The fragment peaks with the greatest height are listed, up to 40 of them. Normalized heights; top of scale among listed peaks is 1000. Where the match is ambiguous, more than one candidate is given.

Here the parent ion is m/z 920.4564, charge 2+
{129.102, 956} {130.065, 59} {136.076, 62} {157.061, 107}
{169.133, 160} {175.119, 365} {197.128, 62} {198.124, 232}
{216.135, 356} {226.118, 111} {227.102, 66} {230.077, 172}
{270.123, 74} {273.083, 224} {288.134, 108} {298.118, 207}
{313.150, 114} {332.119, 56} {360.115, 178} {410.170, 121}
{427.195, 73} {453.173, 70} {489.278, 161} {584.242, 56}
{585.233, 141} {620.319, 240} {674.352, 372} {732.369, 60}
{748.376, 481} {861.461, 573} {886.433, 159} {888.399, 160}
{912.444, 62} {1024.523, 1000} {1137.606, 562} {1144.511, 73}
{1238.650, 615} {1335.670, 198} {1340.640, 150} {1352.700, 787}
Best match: [+43.0058]-DNSKNTLYLQMNSLR
Conf.: 0.99
Mods: carbamylation on the N-terminus; Elemental formula: C76H126N24O27S; Theoretical neutral mass: 1838.8945 Da; Error: +2.0 ppm; Matched intensity: 63%; Observed mass: 1838.898 Da; Order taken from the database: D1-N2, N12-L14
Fragment annotation: 136.076 -> immonium Y, 175.119 -> y1, 198.124 -> int SK-H2O, 216.135 -> int SK, 273.083 -> b2, 332.119 -> a3, 360.115 -> b3, 489.278 -> y4, 584.242 -> b5-H2O, 620.319 -> y5, 748.376 -> y6, 861.461 -> y7, 1024.523 -> y8, 1137.606 -> y9, 1238.650 -> y10, 1335.670 -> y11-NH3, 1352.700 -> y11

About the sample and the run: Sampled organism(s): Homo sapiens. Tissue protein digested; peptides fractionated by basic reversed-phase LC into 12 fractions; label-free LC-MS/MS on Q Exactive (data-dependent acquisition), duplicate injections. The sample: material: lung tissue; clinical group: lung squamous cell carcinoma tumor; method: label-free LC-MS/MS, Q Exactive, basic reversed-phase fractionation; fraction: bRPLC fraction 10. Digestion protease: trypsin. Fragment ions were generated by HCD.